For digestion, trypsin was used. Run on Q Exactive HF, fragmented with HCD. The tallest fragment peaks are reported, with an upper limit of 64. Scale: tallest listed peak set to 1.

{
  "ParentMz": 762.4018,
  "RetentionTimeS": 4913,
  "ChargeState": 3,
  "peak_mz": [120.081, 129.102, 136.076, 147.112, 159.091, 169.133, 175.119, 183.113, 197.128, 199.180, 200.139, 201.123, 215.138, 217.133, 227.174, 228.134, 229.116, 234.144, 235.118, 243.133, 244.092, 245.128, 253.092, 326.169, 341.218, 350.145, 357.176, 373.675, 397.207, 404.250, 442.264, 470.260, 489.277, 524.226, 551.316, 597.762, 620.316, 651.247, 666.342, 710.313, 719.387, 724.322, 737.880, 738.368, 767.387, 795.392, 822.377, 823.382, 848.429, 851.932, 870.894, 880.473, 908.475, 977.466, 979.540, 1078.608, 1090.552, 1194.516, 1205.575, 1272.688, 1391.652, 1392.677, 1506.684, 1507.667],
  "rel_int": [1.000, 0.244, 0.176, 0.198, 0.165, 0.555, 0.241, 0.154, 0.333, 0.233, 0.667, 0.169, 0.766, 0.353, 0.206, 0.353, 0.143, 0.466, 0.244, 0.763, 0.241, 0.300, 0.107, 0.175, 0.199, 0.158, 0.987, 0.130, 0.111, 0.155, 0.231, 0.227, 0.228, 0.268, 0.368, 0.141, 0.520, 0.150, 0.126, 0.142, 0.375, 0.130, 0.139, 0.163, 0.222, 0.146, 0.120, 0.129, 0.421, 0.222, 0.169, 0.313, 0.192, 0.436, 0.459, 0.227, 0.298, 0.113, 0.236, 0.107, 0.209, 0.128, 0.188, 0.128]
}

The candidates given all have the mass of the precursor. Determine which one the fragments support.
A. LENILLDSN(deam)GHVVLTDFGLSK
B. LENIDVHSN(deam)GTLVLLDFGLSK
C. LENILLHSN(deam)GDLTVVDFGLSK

A = LENILLDSN(deam)GHVVLTDFGLSK. b and y ions matched in the spectrum: 17 for A, 9 for B and 12 for C.

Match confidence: 95%
Assignments: {"120.08": "imm F", "357.18": "b3", "215.14": "a2", "243.13": "b2", "200.14": "int NI-CO", "234.14": "y2", "979.54": "y9", "551.32": "y5", "228.13": "int NI", "880.47": "y8", "129.10": "y1-H2O", "244.09": "int EN", "199.18": "int IL-CO", "442.26": "a4", "470.26": "b4", "1078.61": "y10", "851.93": "y16^2", "767.39": "y7", "227.17": "int IL", "341.22": "int NIL", "147.11": "y1", "908.48": "y17^2", "201.12": "int LS", "404.25": "y4", "183.11": "int LS-H2O", "795.39": "y15^2", "229.12": "int LD", "737.88": "y14^2", "666.34": "y6", "1272.69": "y12"}